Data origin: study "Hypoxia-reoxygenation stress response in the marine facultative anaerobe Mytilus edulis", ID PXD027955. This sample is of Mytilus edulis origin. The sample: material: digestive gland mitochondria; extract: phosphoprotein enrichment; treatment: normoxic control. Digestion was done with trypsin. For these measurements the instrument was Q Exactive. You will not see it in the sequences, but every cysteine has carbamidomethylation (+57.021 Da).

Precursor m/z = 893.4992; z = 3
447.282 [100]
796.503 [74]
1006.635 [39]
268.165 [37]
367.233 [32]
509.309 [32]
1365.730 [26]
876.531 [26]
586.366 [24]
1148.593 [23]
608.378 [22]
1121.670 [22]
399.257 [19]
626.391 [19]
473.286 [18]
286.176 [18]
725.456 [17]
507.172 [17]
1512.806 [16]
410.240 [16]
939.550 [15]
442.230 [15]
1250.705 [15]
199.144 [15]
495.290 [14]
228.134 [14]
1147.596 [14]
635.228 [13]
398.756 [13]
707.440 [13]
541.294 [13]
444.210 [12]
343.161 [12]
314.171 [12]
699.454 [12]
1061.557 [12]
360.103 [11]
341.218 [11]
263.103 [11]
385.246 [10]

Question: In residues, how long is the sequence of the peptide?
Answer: 25 amino acid residues.

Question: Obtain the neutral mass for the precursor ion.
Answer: Multiplying (m/z − 1.00728) by 3 gives a neutral mass of 2677.476 Da.

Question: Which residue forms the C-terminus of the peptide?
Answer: Residue: arginine (R).

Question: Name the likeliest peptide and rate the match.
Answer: VVSVIGAVVDVQFDEDLPPILNALR
Confidence: almost certain
Next best: n/a

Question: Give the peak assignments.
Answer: 199.144 [b2+], 228.134 [internal-VQ], 263.103 [internal-FD], 268.165 [b3-H2O+], 286.176 [b3+], 314.171 [internal-VVD], 341.218 [internal-ILN], 343.161 [internal-DVQ], 360.103 [internal-DED], 367.233 [b4-H2O+], 385.246 [b4+], 398.756 [y7++], 399.257 [internal-VSVI], 442.230 [internal-VDVQ], 447.282 [y8++], 473.286 [y4+], 507.172 [internal-FDED], 509.309 [internal-PILNA], 586.366 [y5+], 608.378 [b7-H2O+], 626.391 [b7+], 699.454 [y6+], 707.440 [b8-H2O+], 725.456 [b8+], 796.503 [y7+], 876.531 [y8-NH3+], 939.550 [b10+], 1006.635 [y9+], 1121.670 [y10+], 1250.705 [y11+], 1365.730 [y12+], 1512.806 [y13+]